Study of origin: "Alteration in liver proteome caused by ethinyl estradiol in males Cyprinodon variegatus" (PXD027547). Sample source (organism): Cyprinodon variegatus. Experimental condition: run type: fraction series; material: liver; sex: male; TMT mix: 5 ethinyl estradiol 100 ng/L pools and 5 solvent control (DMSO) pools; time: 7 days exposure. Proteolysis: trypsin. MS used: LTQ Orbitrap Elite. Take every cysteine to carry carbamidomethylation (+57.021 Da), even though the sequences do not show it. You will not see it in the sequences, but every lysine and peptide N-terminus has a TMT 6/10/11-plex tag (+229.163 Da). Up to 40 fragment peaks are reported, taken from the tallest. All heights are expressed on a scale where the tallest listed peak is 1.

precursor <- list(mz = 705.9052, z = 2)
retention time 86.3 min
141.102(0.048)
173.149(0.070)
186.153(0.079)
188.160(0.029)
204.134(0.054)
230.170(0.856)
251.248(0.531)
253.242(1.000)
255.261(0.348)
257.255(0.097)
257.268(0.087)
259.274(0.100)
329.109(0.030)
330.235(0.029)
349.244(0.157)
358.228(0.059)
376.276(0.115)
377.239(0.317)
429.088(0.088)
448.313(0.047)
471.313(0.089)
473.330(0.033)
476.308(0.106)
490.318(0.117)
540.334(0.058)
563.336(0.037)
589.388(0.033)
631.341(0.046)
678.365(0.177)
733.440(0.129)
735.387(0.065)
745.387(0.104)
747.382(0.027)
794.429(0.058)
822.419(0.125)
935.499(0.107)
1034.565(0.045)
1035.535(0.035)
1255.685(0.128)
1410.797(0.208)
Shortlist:
* FVSDGSVNK: 99%
Mods: only the fixed ones
Monoisotopic mass: 1409.7920 Da
Mass error: +2.7 ppm
Explained intensity: 47%
Bonds covered: 8 of 8
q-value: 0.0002
Precursor neutral mass: 1409.796 Da
Stretches of unproven order: none
Interpreted peaks: y1 at 376.276; y2 at 490.318; y3 at 589.388; y5 at 733.440; y7 at 935.499; y8 at 1034.565; b1 at 377.239; b2 at 476.308; b3 at 563.336; b4 at 678.365; b5 at 735.387; b6 at 822.419; b8 at 1035.535; a1 at 349.244; a2 at 448.313; a6 at 794.429; precursor at 1410.797; cleaved tag at 230.170